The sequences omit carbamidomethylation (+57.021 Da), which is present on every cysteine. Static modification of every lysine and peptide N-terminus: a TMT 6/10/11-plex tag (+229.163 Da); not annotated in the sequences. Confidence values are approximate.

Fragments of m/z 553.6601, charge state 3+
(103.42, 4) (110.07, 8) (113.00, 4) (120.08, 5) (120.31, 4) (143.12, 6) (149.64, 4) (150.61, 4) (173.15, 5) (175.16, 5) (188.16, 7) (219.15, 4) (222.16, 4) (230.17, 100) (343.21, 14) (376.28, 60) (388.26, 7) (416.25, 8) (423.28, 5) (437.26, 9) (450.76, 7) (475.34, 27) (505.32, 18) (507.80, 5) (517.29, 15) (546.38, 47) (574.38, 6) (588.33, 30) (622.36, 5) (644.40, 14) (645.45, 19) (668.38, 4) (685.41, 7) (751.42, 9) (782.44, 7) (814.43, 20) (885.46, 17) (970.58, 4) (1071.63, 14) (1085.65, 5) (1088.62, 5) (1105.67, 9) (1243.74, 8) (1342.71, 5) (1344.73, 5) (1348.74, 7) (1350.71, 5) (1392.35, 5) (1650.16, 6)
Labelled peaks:
mz,ion
376.28,y1 +K
505.32,y2 +E
423.28,y5++ +ALR
1071.63,y7 +PE
1243.74,y9 +TA
622.36,y9++
416.25,b1 +W
517.29,b2 +T
588.33,b3 +A
814.43,b5 +PE
885.46,b6 +A
644.40,y3-NH3
388.26,a1
230.17,whole tag
Best hit: WTAPEALREK
Probability correct: 0.99
Close rivals: none
Modifications: only the fixed ones; Calculated monoisotopic mass: 1657.9557 Da; Precursor mass error: +1.6 ppm; Share of listed intensity explained: 53%; Backbone bonds with an ion: 7 of 9; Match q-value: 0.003; Source protein: Tyrosine-protein kinase CSK (CSK, P41240); Taxon: Homo sapiens; Order not fixed by the main ion series: P4-E5, L7-R8

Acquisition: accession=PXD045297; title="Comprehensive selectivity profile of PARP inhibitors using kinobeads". The analysed material came from Homo sapiens. Recorded for this sample: material: lysate mix of HEK293, K-562, HepG2 cells and placenta; method: kinobeads pull-down, TMT labelled. The proteins underwent trypsin digestion.